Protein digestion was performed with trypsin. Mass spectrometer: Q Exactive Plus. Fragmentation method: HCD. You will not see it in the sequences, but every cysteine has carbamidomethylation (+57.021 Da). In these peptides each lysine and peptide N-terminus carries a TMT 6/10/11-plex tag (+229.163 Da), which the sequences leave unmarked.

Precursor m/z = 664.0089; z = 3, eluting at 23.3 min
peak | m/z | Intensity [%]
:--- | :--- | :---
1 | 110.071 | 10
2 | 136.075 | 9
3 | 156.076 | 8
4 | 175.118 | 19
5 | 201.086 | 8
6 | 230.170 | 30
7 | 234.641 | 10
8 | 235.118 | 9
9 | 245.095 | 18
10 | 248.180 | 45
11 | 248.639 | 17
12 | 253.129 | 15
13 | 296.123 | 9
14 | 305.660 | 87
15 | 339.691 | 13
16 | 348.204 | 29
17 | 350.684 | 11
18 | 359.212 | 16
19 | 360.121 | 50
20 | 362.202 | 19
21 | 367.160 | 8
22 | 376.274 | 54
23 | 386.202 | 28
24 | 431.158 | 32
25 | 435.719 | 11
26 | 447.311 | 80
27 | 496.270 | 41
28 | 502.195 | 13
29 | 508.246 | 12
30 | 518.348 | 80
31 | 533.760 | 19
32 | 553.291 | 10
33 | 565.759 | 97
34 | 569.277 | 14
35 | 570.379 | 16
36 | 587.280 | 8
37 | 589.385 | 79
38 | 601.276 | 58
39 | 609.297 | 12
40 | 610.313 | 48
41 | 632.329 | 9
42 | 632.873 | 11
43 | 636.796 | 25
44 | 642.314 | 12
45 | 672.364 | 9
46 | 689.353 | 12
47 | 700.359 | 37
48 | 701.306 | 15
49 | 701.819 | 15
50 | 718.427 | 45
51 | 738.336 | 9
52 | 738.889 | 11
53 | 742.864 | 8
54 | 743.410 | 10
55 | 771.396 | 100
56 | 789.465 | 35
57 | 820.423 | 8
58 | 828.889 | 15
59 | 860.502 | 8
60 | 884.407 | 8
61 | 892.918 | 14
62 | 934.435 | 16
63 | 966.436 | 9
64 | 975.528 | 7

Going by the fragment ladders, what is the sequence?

From precursor m/z 664.0089 and charge 3+, the neutral mass comes to 1989.005 Da.

y series, C-terminal end first, starting from the mass of water plus a proton (19.018):
y1 376.274: +357.256 = K(+229.16)
y2 447.311: +71.037 = A
y3 518.348: +71.037 = A
y4 589.385: +71.037 = A
y5 718.427: +129.042 = E
y6 789.465: +71.038 = A
y7 860.502: +71.037 = A
y8 975.528: +115.026 = D
From the end of the y ladder to the whole peptide (MH+): 1014.48 = a gap, not read here

b ladder as read from the N-terminus, with a proton (1.007) as the base:
b1 359.212: +358.205 = E with the terminal +229.16
b2 496.270: +137.058 = H
b3 553.291: +57.021 = G
b4 700.359: +147.068 = F
b5 771.396: +71.037 = A

b 771.396 plus y 975.528 differs from the neutral mass plus two protons by 244.10 = a gap that may be M(+15.99) + P (this step gives no order)

That gives EHGFA<gap 244.10>DAAEAAAK; these steps do not settle the rest.

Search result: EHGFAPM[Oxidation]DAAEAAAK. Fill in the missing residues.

The gap of 244.10 is PM[Oxidation], calculated 244.088.
Total: 1989.003 Da calculated, 1989.005 Da from the precursor.

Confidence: 99%
Interpreted peaks: 110.071 is Imm-H; 201.086 is AE internal; 230.170 is tag ion; 245.095 is PM[Oxidation] internal; 248.639 is b2++; 350.684 is b4++; 359.212 is b1; 360.121 is PM[Oxidation]D internal; 376.274 is y1; 386.202 is b5++; 431.158 is APM[Oxidation]D internal; 447.311 is y2; 496.270 is b2; 502.195 is PM[Oxidation]DAA internal; 508.246 is b7++; 518.348 is y3; 553.291 is b3; 565.759 is b8++; 589.385 is y4; 601.276 is b9++; 610.313 is y10++; 636.796 is b10++; 672.364 is a4; 700.359 is b4; 718.427 is y5; 771.396 is b5; 789.465 is y6; 860.502 is y7; 975.528 is y8